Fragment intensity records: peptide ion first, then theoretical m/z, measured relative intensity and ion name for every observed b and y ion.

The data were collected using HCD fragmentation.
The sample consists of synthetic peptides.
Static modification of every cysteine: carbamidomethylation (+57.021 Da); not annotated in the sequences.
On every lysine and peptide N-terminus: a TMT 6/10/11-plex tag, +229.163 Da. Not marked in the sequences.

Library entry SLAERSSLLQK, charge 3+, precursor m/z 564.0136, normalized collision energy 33
252.671 54 y2 2+
309.213 127 y3 2+
317.202 182 b1
376.276 799 y1
393.737 454 b5 2+
430.286 145 b2
437.253 109 b6 2+
480.769 109 b7 2+
501.323 254 b3
504.334 999 y2
530.837 545 y7 2+
537.311 254 b8 2+
593.853 218 b9 2+
595.359 36 y8 2+
617.418 672 y3
630.366 309 b4
630.877 164 y9 2+
657.883 218 b10 2+
687.419 218 y10 2+
730.502 109 y4
817.534 127 y5
904.567 164 y6
1186.699 18 b9

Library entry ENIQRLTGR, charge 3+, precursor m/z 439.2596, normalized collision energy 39
175.119 250 y1
232.140 130 y2
301.690 40 y5 2+
333.188 310 y3
359.213 250 b1
365.720 40 y6 2+
422.262 90 y7 2+
435.753 210 b5 2+
446.272 460 y4
473.256 999 b2
479.283 260 y8 2+
492.295 30 b6 2+
542.819 50 b7 2+
571.330 150 b8 2+
586.340 310 b3
714.398 120 b4

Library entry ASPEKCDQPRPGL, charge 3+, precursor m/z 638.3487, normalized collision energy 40
132.102 10 y1
189.123 10 y2
286.176 320 y3
301.207 270 b1
388.239 280 b2
442.277 50 y4
486.300 140 b5 2+
539.330 200 y5
566.315 60 b6 2+
614.335 120 b4
623.829 999 b7 2+
650.356 310 y9 2+
667.389 569 y6
687.858 300 b8 2+
714.877 20 y10 2+
736.384 70 b9 2+
763.403 190 y11 2+
782.416 50 y7
806.919 180 y12 2+
814.435 30 b10 2+
942.446 80 y8
1246.650 20 b7
1299.704 10 y9
1525.799 20 y11

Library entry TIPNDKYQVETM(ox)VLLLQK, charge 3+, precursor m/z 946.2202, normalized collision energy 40
331.218 999 b1
376.276 819 y1
444.302 689 b2
504.334 509 y2
564.345 110 b6 2+
617.418 430 y3
645.877 200 b7 2+
655.398 60 b4
709.906 500 b8 2+
730.502 360 y4
759.440 270 b9 2+
770.425 420 b5
823.961 330 b10 2+
843.586 280 y5
874.485 320 b11 2+
942.655 140 y6
948.003 80 b12 2+
997.537 40 b13 2+
1148.653 30 y15 2+
1290.746 40 b7
1418.804 60 b8
1646.915 40 b10

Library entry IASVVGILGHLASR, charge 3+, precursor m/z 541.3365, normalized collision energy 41
175.119 150 y1
262.151 50 y2
292.169 190 y5 2+
320.680 120 y6 2+
333.188 230 y3
343.254 160 b1
377.222 70 y7 2+
414.291 190 b2
446.272 380 y4
462.275 10 y9 2+
501.323 749 b3
583.331 160 y5
600.392 849 b4
640.353 719 y6
699.460 260 b5
753.437 460 y7
756.482 999 b6
866.521 60 y8
869.566 130 b7
923.542 270 y9
982.650 20 b8
1022.611 60 y10
1039.671 30 b9